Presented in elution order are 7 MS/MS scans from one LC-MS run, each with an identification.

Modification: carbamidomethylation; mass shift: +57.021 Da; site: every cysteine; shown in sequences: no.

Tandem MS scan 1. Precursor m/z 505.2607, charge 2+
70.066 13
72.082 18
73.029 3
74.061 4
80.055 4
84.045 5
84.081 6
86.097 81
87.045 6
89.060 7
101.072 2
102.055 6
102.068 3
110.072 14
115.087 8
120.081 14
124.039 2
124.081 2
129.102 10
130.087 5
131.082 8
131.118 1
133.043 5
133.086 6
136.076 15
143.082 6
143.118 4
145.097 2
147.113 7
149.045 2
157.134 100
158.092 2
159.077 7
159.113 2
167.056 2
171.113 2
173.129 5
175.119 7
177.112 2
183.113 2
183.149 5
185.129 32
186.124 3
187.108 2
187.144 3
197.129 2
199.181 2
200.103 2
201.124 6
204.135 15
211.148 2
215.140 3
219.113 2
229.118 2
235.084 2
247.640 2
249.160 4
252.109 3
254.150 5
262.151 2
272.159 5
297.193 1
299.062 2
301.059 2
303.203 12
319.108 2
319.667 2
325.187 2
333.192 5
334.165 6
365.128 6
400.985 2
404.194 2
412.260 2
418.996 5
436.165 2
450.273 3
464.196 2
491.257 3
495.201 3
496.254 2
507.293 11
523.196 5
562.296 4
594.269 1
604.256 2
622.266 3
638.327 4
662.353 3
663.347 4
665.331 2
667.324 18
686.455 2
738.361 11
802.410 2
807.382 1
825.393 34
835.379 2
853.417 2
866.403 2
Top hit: ALSACGFVGK - high, 99%
Share of listed intensity explained: 66%
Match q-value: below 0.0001
Ions assigned: imm(V) 72.082 | imm(K-NH3) 84.081 | imm(L/I) 86.097 | imm(F) 120.081 | y1-H2O 129.102 | y1-NH3 130.087 | int(SA-CO) 131.082 | imm(C(cam)) 133.043 | y1 147.113 | a2 157.134 | int(SA) 159.077 | int(LS-CO) 173.129 | int(LS-H2O) 183.113 | b2 185.129 | y2-H2O 186.124 | y2-NH3 187.108 | int(LS) 201.124 | y2 204.135 | y5^2 254.150 | b3 272.159 | y3 303.203 | int(SAC) 319.108 | b4-H2O 325.187 | y6^2 334.165 | int(CGF) 365.128 | y8-H2O^2 404.194 | int(ACGF) 436.165 | y4 450.273 | int(CGFV) 464.196 | parent-H2O^2 496.254 | y5 507.293 | y6 667.324 | y7 738.361 | y8-H2O 807.382 | y8 825.393

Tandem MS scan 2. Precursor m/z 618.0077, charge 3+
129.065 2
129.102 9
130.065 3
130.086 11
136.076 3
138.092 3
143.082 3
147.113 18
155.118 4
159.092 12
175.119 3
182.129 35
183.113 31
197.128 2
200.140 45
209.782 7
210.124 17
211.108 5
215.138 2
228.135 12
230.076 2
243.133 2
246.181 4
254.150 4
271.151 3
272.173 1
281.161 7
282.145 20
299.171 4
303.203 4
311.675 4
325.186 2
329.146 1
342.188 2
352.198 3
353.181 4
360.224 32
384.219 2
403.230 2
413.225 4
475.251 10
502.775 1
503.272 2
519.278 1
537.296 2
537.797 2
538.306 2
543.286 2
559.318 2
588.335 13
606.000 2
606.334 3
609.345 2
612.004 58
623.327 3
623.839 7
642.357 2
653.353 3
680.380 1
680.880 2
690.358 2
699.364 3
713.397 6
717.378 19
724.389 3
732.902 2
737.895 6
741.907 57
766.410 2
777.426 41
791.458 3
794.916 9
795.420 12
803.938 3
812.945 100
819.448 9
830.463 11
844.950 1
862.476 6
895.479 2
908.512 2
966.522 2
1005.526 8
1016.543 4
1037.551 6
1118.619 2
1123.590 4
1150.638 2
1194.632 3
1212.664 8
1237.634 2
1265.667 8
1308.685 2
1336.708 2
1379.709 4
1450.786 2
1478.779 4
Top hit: QVAAGGRPVWLEIDGGVK - high, 99%
Share of listed intensity explained: 78%
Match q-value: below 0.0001
Ions assigned: int(AG) 129.065 | y1-H2O 129.102 | y1-NH3 130.086 | int(AA) 143.082 | y1 147.113 | imm(W) 159.092 | int(PV) 197.128 | a2 200.140 | b2-H2O 210.124 | b2-NH3 211.108 | int(LE-CO) 215.138 | b2 228.135 | int(DGG) 230.076 | int(LE) 243.133 | y2 246.181 | int(GGR) 271.151 | b3-H2O 281.161 | b3-NH3 282.145 | b3 299.171 | y3 303.203 | b7-H2O^2 311.675 | int(DGGV) 329.146 | int(AGGR) 342.188 | b4-H2O 352.198 | b4-NH3 353.181 | y4 360.224 | y5 475.251 | b10-H2O^2 502.775 | b10-NH3^2 503.272 | b11-H2O^2 559.318 | y6 588.335 | parent-H2O^3 612.004 | b7-NH3 623.327 | b12-H2O^2 623.839 | b13-H2O^2 680.380 | b13-H2O^2+i 680.880 | y7-H2O 699.364 | y13^2 713.397 | y7 717.378 | y14-H2O^2 732.902 | b14-H2O^2 737.895 | y14^2 741.907 | b15-H2O^2 766.410 | y15^2 777.426 | b16-H2O^2 794.916 | b16-H2O^2+i 795.420 | y16-H2O^2 803.938 | y16^2 812.945 | b9-NH3 819.448 | y8 830.463 | b17-NH3^2 844.950 | y17^2 862.476 | b10-NH3 1005.526 | y9 1016.543 | b11-NH3 1118.619 | y11 1212.664

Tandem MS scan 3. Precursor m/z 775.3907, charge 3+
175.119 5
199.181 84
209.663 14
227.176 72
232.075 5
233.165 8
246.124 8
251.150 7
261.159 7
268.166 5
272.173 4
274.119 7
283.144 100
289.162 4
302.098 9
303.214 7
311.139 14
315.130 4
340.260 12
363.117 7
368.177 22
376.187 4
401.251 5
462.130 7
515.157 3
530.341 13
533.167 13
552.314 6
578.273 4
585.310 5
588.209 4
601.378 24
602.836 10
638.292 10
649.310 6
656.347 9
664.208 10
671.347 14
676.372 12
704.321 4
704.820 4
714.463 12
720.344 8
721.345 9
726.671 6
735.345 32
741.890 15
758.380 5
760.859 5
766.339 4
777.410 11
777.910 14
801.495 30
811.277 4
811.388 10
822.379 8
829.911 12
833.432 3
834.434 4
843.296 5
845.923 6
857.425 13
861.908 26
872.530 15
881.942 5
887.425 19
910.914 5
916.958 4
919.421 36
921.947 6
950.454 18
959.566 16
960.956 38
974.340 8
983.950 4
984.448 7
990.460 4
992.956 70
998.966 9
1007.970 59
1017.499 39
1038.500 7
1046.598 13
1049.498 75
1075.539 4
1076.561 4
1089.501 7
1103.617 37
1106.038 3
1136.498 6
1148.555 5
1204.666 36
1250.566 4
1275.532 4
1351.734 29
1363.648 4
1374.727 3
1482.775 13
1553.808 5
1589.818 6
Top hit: LIIFDTTLRDGEQSPGASM(ox)TR - high, 99%
Share of listed intensity explained: 46%
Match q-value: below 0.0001
Ions assigned: y1 175.119 | a2 199.181 | b2 227.176 | int(DGE) 302.098 | y6-NH3^2 311.139 | int(GEQ) 315.130 | b3 340.260 | y7^2 368.177 | int(IFD) 376.187 | y6 638.292 | y7-CH4SO 671.347 | y13^2 704.321 | y13^2+i 704.820 | y7 735.345 | y8-CH4SO 758.380 | y14^2 760.859 | y15^2 811.388 | y8 822.379 | y16-CH4SO^2 829.911 | y16^2 861.908 | y17-CH4SO^2 887.425 | y17-NH3^2 910.914 | y17^2 919.421 | y18-CH4SO^2 960.956 | y18-H2O^2 983.950 | y18-NH3^2 984.448 | y18^2 992.956 | y19-CH4SO^2 1017.499 | y19^2 1049.498 | y20^2 1106.038 | y11 1136.498 | b12 1374.727 | b14 1589.818
Further peaks fit a co-eluting peptide: LHDAGYAVVVTHSPGNAAAQDWLAAM(ox)AAGGR (4+, m/z 774.13): b2 251.150 | y3 289.162 | y6 578.273 | y7 649.310 | y8 720.344 | y9 833.432

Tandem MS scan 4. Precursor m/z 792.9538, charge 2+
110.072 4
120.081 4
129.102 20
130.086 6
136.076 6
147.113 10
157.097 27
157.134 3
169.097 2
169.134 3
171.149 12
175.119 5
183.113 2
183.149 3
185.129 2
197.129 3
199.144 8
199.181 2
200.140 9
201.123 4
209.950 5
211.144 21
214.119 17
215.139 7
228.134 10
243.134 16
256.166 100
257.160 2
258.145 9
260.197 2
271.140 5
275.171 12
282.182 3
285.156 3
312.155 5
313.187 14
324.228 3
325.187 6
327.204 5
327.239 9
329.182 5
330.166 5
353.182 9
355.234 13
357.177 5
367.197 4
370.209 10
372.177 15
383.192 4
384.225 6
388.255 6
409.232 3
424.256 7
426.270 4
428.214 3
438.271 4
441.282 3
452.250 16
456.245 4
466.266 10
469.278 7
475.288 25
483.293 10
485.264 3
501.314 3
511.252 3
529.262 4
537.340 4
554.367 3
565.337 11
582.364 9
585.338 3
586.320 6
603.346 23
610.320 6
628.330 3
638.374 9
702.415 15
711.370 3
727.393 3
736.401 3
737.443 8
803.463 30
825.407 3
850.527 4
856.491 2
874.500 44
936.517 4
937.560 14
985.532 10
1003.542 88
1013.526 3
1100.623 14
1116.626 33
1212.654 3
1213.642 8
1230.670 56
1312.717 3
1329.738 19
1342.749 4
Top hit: GVVVNIEATVQSIQK - high, 99%
Share of listed intensity explained: 74%
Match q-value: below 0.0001
Ions assigned: a2 129.102 | y1-NH3 130.086 | y1 147.113 | b2 157.097 | int(VV-CO) 171.149 | int(TV-H2O) 183.113 | int(VV) 199.144 | int(NI-CO) 200.140 | int(TV) 201.123 | int(VN) 214.119 | int(IE-CO) 215.139 | int(NI) 228.134 | int(IE) 243.134 | b3 256.166 | y2-H2O 257.160 | y2-NH3 258.145 | y2 275.171 | int(VVN) 313.187 | int(VNI) 327.204 | a4 327.239 | int(TVQ) 329.182 | b4 355.234 | int(NIE) 357.177 | y3 388.255 | int(VVNI) 426.270 | int(NIEA) 428.214 | a5 441.282 | b5-NH3 452.250 | int(VNIE) 456.245 | b5 469.278 | y4 475.288 | a6 554.367 | b6-NH3 565.337 | b6 582.364 | y5-H2O 585.338 | y5-NH3 586.320 | y5 603.346 | y6 702.415 | y7 803.463 | y8-H2O 856.491 | y8 874.500 | y9-H2O 985.532 | y9 1003.542 | y10 1116.626 | y11-H2O 1212.654 | y11-NH3 1213.642 | y11 1230.670 | y12-NH3 1312.717 | y12 1329.738

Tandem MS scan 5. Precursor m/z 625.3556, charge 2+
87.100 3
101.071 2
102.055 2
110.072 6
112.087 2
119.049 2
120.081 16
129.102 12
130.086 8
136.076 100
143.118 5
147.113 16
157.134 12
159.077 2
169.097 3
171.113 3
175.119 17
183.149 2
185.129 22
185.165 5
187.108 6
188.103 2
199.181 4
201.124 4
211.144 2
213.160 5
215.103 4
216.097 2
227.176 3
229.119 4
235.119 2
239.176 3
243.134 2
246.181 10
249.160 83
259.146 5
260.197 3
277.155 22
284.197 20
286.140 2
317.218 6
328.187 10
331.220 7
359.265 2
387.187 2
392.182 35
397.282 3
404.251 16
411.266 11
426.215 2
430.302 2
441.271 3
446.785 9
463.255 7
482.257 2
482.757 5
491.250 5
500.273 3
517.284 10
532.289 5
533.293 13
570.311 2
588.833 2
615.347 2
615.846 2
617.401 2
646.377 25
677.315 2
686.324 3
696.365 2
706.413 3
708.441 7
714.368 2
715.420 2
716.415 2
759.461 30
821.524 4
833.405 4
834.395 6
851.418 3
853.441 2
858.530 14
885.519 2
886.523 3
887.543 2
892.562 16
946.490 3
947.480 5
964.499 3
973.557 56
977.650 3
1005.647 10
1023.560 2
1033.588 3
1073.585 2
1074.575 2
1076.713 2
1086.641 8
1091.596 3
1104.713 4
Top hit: YLDVIIESGIK - high, 99%
Share of listed intensity explained: 63%
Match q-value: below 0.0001
Ions assigned: imm(E) 102.055 | y1-H2O 129.102 | y1-NH3 130.086 | imm(Y) 136.076 | int(GI-CO) 143.118 | y1 147.113 | int(GI) 171.113 | int(VI-CO) 185.165 | int(DV-CO) 187.108 | int(II-CO) 199.181 | int(LD-CO) 201.124 | int(VI) 213.160 | int(DV) 215.103 | int(II) 227.176 | int(LD) 229.119 | int(IE) 243.134 | a2 249.160 | b2-H2O 259.146 | y2 260.197 | b2 277.155 | y3 317.218 | int(LDV) 328.187 | int(IESG) 387.187 | b3 392.182 | y4 404.251 | int(LDVI) 441.271 | a4 463.255 | b4 491.250 | y5 533.293 | y6 646.377 | y7 759.461 | y8 858.530 | y9 973.557 | y10 1086.641

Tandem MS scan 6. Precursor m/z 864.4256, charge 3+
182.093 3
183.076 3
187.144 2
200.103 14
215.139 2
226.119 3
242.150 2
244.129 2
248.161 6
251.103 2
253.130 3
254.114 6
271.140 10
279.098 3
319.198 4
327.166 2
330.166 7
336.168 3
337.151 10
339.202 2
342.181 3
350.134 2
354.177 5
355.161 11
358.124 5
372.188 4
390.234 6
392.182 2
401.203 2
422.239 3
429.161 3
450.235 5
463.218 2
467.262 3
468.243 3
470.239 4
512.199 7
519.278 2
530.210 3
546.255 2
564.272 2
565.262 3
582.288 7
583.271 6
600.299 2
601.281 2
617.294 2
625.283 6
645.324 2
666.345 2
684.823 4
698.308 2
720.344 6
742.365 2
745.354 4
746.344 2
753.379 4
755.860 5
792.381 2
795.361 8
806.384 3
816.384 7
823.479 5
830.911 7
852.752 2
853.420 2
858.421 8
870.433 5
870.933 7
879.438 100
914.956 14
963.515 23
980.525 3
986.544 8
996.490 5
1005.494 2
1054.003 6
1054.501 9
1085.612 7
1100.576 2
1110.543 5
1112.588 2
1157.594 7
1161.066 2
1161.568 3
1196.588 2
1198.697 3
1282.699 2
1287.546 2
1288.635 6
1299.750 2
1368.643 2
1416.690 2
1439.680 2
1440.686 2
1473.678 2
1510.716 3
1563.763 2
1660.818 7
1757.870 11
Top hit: QAATLDYAPPFQMGHPLSFEAATK - high, 99%
Share of listed intensity explained: 74%
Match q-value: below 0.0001
Ions assigned: b2-H2O 182.093 | b2-NH3 183.076 | int(TL-CO) 187.144 | b2 200.103 | int(TL) 215.139 | int(AAT-H2O) 226.119 | int(AAT) 244.129 | y2 248.161 | int(DY-CO) 251.103 | b3-H2O 253.130 | b3-NH3 254.114 | b3 271.140 | int(DY) 279.098 | y3 319.198 | int(TLD) 330.166 | int(PPF) 342.181 | int(DYA) 350.134 | b4-H2O 354.177 | b4-NH3 355.161 | b4 372.188 | y4 390.234 | int(LDY) 392.182 | int(ATLD) 401.203 | int(LDYA) 463.218 | b5-H2O 467.262 | b5-NH3 468.243 | int(PPFQ) 470.239 | y5 519.278 | b6-H2O 582.288 | b6-NH3 583.271 | b6 600.299 | int(PPFQM) 601.281 | int(PLSFEA) 645.324 | y6 666.345 | int(PFQMGH) 698.308 | b7-H2O 745.354 | y7 753.379 | b8-H2O 816.384 | y15^2 830.911 | parent-H2O^3 858.421 | y16-H2O^2 870.433 | y16-H2O^2+i 870.933 | y16^2 879.438 | y17^2 914.956 | y9 963.515 | y18^2 996.490 | y19^2 1054.003 | y19^2+i 1054.501 | y10 1100.576 | y20^2 1110.543 | y11 1157.594 | y21^2 1161.066 | y21^2+i 1161.568 | y22^2 1196.588 | y12 1288.635 | y13 1416.690 | b14-H2O 1473.678 | y14 1563.763 | y15 1660.818 | y16 1757.870

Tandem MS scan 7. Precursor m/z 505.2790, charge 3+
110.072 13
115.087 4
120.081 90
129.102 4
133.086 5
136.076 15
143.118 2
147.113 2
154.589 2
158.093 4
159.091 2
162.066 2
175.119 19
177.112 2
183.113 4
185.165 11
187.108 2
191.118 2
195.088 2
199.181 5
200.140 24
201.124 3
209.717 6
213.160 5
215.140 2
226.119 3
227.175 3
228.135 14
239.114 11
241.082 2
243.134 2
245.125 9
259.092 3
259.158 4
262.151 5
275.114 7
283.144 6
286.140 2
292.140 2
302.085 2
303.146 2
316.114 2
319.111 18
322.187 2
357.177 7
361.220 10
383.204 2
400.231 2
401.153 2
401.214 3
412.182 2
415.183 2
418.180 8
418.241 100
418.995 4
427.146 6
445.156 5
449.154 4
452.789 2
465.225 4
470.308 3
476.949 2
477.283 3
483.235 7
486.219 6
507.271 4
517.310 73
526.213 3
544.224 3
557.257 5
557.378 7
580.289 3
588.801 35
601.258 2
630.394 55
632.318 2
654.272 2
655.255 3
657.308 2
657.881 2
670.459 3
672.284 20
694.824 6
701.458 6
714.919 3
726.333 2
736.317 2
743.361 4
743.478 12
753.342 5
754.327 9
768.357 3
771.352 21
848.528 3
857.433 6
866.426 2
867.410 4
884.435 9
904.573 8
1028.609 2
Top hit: NLEEADVILVGVSR - high, 99%
Share of listed intensity explained: 57%
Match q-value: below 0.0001
Ions assigned: y1-NH3 158.093 | y1 175.119 | int(VI-CO) 185.165 | int(VS) 187.108 | int(IL-CO) 199.181 | a2 200.140 | int(VI) 213.160 | int(LE-CO) 215.140 | int(IL) 227.175 | b2 228.135 | int(EE-H2O) 241.082 | int(LE) 243.134 | y2-NH3 245.125 | int(EE) 259.092 | y5^2 259.158 | y2 262.151 | int(ADV) 286.140 | int(EAD) 316.114 | b3 357.177 | y3 361.220 | y4-H2O 400.231 | y4-NH3 401.214 | int(EADV) 415.183 | y4 418.241 | int(EEAD) 445.156 | b4 486.219 | y5 517.310 | b5 557.257 | y6 630.394 | b6-H2O 654.272 | b6-NH3 655.255 | b6 672.284 | a7 743.361 | y7 743.478 | b7-H2O 753.342 | b7-NH3 754.327 | b7 771.352 | b8-H2O 866.426 | b8-NH3 867.410 | b8 884.435 | y10 1028.609

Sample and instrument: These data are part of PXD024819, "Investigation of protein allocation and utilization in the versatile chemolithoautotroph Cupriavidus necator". This sample is of Cupriavidus necator H16 origin. The sample: strain: H16 (DSM 428); genome: GCA_000009285.2; material: whole cells; setting: chemostat steady state; medium: minimal medium, ammonium limitation (fructose carbon source); dilution rate: 0.25 per hour. Digest: trypsin. Spectra were recorded on Q Exactive HF using HCD fragmentation.